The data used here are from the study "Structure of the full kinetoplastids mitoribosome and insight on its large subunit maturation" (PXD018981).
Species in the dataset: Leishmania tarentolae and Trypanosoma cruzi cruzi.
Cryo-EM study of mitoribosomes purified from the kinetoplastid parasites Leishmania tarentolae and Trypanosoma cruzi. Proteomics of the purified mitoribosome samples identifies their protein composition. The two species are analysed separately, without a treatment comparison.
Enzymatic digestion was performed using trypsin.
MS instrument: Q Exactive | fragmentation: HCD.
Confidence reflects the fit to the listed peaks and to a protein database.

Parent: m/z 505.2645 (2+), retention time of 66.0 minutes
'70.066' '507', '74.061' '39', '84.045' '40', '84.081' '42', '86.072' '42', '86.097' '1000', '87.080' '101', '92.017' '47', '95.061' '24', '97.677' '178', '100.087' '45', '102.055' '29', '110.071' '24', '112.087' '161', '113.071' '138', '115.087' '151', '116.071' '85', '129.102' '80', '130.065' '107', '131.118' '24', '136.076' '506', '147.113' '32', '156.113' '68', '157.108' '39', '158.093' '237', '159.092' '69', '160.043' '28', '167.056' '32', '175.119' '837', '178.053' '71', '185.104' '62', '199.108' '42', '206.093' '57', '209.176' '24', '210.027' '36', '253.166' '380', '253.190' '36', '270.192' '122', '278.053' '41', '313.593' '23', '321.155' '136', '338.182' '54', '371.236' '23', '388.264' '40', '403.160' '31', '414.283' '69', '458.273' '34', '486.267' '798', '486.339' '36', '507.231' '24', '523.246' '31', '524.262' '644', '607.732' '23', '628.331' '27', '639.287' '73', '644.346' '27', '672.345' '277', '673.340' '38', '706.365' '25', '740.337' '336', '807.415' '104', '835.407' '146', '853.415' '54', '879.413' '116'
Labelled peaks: y1 (175.119) | y2 (338.182) | y3 (524.262) | y4 (639.287) | y5 (740.337) | b2 (270.192) | b3 (371.236) | b4 (486.267) | b5 (672.345) | b6 (835.407) | y1-18 (157.108) | y1-17 (158.093) | y2-17 (321.155) | y3-17 (507.231) | y6-17 (879.413) | b2-17 (253.166) | a4 (458.273) | a5 (644.346) | a6 (807.415) | TDW internal (403.160) | immonium T (74.061) | immonium L/I (86.097) | immonium R-17 (112.087) | immonium Y (136.076) | immonium W (159.092)
Call: IRTDWYR (prob. 99%)
Molecular formula: C46H68N14O12
Error: +0.3 ppm
Measured neutral mass: 1008.514 Da
Order not fixed by the main ion series: I1-R2